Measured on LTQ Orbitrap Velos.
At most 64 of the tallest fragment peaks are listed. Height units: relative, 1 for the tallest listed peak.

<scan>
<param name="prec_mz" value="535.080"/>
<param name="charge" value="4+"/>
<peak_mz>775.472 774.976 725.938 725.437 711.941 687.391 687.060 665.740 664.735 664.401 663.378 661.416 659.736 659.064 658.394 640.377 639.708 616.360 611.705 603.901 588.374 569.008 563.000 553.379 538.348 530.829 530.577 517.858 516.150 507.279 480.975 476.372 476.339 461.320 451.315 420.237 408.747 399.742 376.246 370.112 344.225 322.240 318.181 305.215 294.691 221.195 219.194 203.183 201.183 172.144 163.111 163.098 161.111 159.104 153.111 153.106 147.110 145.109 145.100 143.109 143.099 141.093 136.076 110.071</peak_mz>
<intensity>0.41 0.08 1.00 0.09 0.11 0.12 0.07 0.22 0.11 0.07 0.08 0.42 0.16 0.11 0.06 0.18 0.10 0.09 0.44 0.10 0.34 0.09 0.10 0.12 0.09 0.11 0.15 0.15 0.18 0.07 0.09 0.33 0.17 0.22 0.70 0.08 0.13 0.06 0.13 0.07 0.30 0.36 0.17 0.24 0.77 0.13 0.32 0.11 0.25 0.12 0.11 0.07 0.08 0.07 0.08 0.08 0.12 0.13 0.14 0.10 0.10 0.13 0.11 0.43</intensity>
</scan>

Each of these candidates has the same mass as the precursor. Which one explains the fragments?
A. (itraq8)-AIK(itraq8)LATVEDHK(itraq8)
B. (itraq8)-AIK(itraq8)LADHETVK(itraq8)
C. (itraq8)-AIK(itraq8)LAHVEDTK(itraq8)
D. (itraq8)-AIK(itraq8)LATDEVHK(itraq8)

Best fit: D

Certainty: high, 99%
Interpreted peaks:
110.07	Imm-H
294.69	y2^2
305.22	tag ion
344.23	y3^2
376.25	b1
399.74	y4-H2O^2
408.75	y4^2
451.32	y1
461.32	b3^2
517.86	b4^2
530.58	prec-H2O^4
530.83	prec-NH3^4
553.38	b5^2
563.00	b10^3
588.37	y2
603.90	b6^2
661.42	b7^2
725.94	b8^2
775.47	b9^2